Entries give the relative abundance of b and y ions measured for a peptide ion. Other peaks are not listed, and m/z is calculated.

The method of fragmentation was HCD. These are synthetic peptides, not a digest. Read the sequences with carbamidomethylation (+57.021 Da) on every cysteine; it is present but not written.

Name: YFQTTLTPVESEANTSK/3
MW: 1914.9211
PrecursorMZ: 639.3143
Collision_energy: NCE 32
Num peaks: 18
147.113 25 y1
234.145 21 y2
311.139 40 b2
335.193 21 y3
439.198 21 b3
449.235 18 y4
520.273 39 y5
531.259 58 y10++
540.245 9 b4
581.783 13 y11++
641.293 6 b5
649.315 11 y6
736.347 54 y7
855.425 9 b7
865.390 100 y8
964.458 40 y9
1061.511 78 y10
1162.559 8 y11

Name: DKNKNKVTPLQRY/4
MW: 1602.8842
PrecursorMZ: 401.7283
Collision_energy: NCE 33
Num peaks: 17
182.081 9 y1
244.129 5 b2
310.179 2 b8+++
338.182 12 y2
338.692 7 y5++
342.529 5 b9+++
358.172 2 b3
364.706 2 b6++
414.240 4 b7++
438.751 1 y7++
454.261 2 y11+++
464.764 24 b8++
466.241 100 y3
486.267 2 b4
513.291 6 b9++
579.325 18 y4
676.378 9 y5

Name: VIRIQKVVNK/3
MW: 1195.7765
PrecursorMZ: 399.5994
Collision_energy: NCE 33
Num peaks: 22
147.113 66 y1
185.134 7 b3++
213.160 11 b2
230.150 3 y4++
261.156 100 y2
305.705 2 b5++
360.224 61 y3
369.261 42 b3
369.753 18 b6++
419.287 32 b7++
459.293 37 y4
468.821 4 b8++
482.345 17 b4
492.819 38 y8++
525.843 2 b9++
549.361 87 y9++
587.388 17 y5
610.404 44 b5
715.446 2 y6
738.498 59 b6
828.530 4 y7
837.567 33 b7

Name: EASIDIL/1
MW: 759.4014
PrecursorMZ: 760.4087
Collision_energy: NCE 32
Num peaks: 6
132.102 5 y1
201.087 34 b2
245.186 20 y2
288.119 72 b3
516.230 100 b5
629.314 10 b6

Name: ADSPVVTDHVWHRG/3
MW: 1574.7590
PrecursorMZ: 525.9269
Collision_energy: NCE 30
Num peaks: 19
187.071 43 b2
232.140 5 y2
274.103 12 b3
327.677 6 y5++
369.199 13 y3
396.207 14 y6++
453.720 5 y7++
504.244 37 y8++
553.778 100 y9++
555.279 44 y4
603.312 79 y10++
651.839 91 y11++
654.347 16 y5
695.355 53 y12++
752.868 20 y13++
791.406 10 y6
906.433 6 y7
1007.481 17 y8
1106.549 10 y9

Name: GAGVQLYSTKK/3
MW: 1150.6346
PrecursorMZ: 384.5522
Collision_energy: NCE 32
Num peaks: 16
129.066 80 b2
147.113 53 y1
186.087 16 b3
275.208 44 y2
285.156 67 b4
313.679 17 y5++
376.255 28 y3
413.214 5 b5
434.250 7 y7++
463.287 100 y4
483.785 3 y8++
512.295 10 y9++
526.298 5 b6
626.351 93 y5
739.435 68 y6
867.493 34 y7

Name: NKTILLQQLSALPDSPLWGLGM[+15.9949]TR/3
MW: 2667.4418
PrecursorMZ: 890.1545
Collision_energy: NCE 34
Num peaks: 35
175.119 18 y1
243.145 26 b2
276.167 11 y2
342.226 5 b6++
344.193 12 b3
406.255 12 b7++
418.708 5 y7++
423.202 6 y3
457.277 20 b4
470.285 11 b8++
480.223 32 y4
523.776 14 y9++
526.827 5 b9++
567.292 8 y10++
570.361 38 b5
593.308 17 y5
650.329 100 y6
673.332 12 y12++
683.445 38 b6
729.874 3 y13++
811.504 25 b7
836.408 68 y7
939.562 29 b8
949.492 14 y8
1046.545 43 y9
1052.646 11 b9
1133.577 34 y10
1139.678 5 b10
1210.715 25 b11
1247.672 3 b23++
1248.604 12 y11
1323.799 15 b12
1345.657 78 y12
1529.778 3 y14
1616.810 3 y15

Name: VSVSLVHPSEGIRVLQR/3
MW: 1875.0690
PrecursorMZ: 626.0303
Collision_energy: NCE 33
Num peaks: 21
175.119 17 y1
187.108 20 b2
286.176 2 b3
303.178 1 y2
373.208 4 b4
421.272 7 y7++
486.292 4 b5
515.330 2 y4
529.309 5 y9++
577.836 91 y10++
603.330 2 b12++
646.365 100 y11++
695.899 61 y12++
722.420 3 b7
752.441 26 y13++
787.457 10 b15++
795.957 89 y14++
841.537 3 y7
845.492 26 y15++
889.008 20 y16++
1154.664 5 y10

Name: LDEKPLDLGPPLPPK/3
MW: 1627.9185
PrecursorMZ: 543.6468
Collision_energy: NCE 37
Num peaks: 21
147.113 9 y1
229.118 12 b2
244.166 21 y2
276.181 3 y5++
324.708 16 y6++
341.218 100 y3
358.161 4 b3
406.213 1 b7++
454.302 2 y4
486.256 2 b4
551.355 14 y5
583.309 6 b5
648.408 23 y6
696.393 3 b6
705.429 13 y7
811.420 13 b7
818.513 4 y8
933.540 4 y9
981.525 6 b9
1046.625 1 y10
1143.677 9 y11

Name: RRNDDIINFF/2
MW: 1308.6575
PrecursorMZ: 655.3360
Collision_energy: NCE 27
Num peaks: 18
166.086 14 y1
313.155 24 y2
313.210 12 b2
329.157 68 b5++
385.699 23 b6++
427.198 20 y3
427.252 5 b3
442.241 42 b7++
499.262 100 b8++
540.282 8 y4
542.279 81 b4
572.797 90 b9++
653.366 16 y5
657.306 59 b5
768.393 8 y6
770.390 7 b6
883.474 6 b7
997.517 5 b8

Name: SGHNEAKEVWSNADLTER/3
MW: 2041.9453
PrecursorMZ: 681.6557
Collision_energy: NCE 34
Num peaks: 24
175.119 33 y1
282.120 25 b3
304.162 10 y2
396.163 10 b4
405.209 15 y3
427.194 15 b8++
476.728 9 b9++
518.293 55 y4
525.205 21 b5
569.767 5 b10++
596.242 29 b6
613.283 14 b11++
633.320 46 y5
660.315 6 y11++
704.357 44 y6
724.337 11 b7
818.400 48 y7
853.380 17 b8
881.424 6 y15++
905.432 100 y8
952.448 13 b9
1091.512 60 y9
1190.580 16 y10
1319.623 9 y11

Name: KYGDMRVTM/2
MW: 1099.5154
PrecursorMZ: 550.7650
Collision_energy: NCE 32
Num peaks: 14
150.058 4 y1
251.106 4 y2
292.166 5 b2
350.174 2 y3
376.181 6 b6++
376.675 2 y6++
464.214 4 b4
476.239 3 b8++
506.276 5 y4
637.316 63 y5
751.356 6 b6
752.343 6 y6
809.364 75 y7
972.428 100 y8